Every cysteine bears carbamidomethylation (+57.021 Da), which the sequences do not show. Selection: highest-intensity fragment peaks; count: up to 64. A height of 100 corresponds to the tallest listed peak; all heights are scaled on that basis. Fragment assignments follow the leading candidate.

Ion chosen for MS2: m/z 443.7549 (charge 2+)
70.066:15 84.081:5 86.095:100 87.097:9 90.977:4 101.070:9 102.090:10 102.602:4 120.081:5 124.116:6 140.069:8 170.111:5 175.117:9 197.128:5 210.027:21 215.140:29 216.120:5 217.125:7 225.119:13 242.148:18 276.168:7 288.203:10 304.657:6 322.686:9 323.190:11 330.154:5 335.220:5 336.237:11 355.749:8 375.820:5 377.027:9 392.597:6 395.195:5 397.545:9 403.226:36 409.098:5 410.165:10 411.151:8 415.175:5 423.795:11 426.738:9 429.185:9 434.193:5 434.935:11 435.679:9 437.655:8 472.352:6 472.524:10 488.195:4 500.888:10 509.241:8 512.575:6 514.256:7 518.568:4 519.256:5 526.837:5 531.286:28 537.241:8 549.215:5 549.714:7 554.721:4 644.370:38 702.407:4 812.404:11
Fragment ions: y1 (175.117) | y2 (288.203) | y3 (403.226) | y4 (531.286) | y5 (644.370) | y5^2 (322.686) | y4-NH3 (514.256) | b2-H2O (225.119) | a2 (215.140) | immonium L/I (86.095) | immonium Q (101.070) | immonium L/I+i (87.097)
First choice: ELLQDIR
How sure: 0.98
Also possible: none
Mods: none; Chemical formula: C38H67N11O13; Error: +3.7 ppm; Intensity explained: 43%; Taxon: Haloferax mediterranei; Observed mass: 885.495 Da

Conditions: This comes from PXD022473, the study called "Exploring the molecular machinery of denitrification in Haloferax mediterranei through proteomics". The sample material stems from Haloferax mediterranei ATCC 33500. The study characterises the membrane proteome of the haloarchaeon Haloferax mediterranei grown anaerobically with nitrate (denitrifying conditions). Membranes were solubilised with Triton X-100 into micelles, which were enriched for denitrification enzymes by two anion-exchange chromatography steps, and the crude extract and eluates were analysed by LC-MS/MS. Sample details: strain: R-4 (ATCC 33500); material: membrane fraction (detergent micelles); genotype: wild type; treatment: anaerobic with 50 mM nitrate (denitrifying); time: 6 days anaerobic incubation; medium: 20% salt water with 0.5% yeast extract; extract: Triton X-100 solubilised membrane proteins; method: reversed-phase peptide LC, positive ESI QTOF, Auto MS/MS. Digestion of the proteins employed trypsin. Fragmentation type: CID.